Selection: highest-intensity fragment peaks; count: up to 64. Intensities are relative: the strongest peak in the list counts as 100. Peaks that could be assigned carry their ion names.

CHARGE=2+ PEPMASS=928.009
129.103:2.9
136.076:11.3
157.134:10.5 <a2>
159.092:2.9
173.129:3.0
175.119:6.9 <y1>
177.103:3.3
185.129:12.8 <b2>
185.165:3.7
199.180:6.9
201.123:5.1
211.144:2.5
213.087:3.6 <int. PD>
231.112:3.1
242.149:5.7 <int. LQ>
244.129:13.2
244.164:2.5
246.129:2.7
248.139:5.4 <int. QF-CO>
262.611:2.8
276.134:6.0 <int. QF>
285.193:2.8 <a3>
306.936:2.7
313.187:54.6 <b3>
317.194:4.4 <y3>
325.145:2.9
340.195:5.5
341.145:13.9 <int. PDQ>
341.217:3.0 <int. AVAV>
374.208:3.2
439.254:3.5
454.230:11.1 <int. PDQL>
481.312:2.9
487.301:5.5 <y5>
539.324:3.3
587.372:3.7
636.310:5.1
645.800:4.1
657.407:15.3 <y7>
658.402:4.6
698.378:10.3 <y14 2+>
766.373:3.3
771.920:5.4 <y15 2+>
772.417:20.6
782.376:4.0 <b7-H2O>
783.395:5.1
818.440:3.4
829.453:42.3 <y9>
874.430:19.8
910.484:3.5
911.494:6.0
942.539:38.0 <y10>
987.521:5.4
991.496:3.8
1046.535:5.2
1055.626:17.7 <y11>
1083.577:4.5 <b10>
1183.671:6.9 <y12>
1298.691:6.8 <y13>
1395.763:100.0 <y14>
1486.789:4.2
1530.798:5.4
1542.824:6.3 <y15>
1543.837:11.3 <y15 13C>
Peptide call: ALQFPDQLLGDAVAVAAR
Reliability: 0.99
Formula: C83H135N23O25 | Monoisotopic mass: 1853.9999 Da | Matched intensity: 68% | Protein match: 2-(3-amino-3-carboxypropyl)histidine synthase subunit 2 (DPH2, Q9BQC3) | Taxon: Homo sapiens | Observed mass: 1854.003 Da | Order not fixed by the main ion series: A1-L2, A12-V13, A14-V15

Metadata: Species sampled: Homo sapiens. Sample conditions: run type: fraction series; strain: Hep3B; material: cells; health: hepatocellular carcinoma; method: Q Exactive, data-dependent LC-MS/MS; fraction: fraction 14. Fragmentation technique: HCD.